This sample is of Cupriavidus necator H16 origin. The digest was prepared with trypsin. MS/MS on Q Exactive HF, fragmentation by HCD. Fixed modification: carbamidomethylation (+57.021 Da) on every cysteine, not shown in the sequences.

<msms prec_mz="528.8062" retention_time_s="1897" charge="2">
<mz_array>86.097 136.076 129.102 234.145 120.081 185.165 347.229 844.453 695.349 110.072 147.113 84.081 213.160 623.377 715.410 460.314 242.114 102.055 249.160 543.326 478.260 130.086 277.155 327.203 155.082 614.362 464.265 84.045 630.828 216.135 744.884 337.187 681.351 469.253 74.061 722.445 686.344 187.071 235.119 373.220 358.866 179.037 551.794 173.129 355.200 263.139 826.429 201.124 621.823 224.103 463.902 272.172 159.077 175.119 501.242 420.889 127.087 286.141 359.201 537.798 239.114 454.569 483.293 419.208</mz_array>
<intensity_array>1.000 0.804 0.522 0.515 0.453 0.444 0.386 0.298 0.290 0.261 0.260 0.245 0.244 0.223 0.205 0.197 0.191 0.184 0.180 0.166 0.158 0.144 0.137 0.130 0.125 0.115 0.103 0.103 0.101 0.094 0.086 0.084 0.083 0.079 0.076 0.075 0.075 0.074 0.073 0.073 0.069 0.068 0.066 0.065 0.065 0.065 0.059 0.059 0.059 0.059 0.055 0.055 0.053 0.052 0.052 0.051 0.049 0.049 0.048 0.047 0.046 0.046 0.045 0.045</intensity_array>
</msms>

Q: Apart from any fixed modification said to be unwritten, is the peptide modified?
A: None.

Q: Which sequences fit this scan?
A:
- VLETAGLTPR	0.99

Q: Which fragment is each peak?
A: 74.061 immonium T; 84.045 immonium E-H2O; 86.097 immonium L/I; 102.055 immonium E; 175.119 y1; 185.165 a2; 213.160 b2; 272.172 y2; 373.220 y3; 543.326 y5; 614.362 y6; 715.410 y7; 844.453 y8